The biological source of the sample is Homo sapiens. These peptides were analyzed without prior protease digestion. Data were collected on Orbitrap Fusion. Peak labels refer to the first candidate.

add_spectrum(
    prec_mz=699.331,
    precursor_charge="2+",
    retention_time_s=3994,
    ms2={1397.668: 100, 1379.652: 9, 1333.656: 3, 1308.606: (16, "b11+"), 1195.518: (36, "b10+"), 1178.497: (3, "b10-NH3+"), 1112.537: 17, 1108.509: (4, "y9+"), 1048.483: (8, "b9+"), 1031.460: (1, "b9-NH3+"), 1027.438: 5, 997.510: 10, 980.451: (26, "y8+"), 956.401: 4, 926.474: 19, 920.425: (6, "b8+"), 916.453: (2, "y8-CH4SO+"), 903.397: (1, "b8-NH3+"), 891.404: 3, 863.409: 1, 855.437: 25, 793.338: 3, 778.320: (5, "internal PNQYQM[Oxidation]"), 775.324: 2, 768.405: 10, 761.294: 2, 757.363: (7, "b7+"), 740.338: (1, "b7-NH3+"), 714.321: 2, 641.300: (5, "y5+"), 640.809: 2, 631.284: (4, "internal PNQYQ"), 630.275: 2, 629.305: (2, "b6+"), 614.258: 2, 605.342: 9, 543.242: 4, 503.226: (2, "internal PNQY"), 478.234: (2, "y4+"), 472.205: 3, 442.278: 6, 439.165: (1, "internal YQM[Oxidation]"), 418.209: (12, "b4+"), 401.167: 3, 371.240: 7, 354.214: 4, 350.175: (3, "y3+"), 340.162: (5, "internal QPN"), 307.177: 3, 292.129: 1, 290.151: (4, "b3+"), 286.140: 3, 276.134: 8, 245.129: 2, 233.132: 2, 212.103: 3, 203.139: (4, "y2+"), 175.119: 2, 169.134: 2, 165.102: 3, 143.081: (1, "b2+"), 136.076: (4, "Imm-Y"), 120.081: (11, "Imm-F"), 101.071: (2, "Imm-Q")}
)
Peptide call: AAFQPNQYQM[Oxidation]LA 0.99
Modified residues: oxidation on M10
Matched intensity: 39%
Cleavages seen: 9 of 11
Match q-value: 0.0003
Neutral mass: 1396.647 Da
Residues whose order the peaks leave open: P5-N6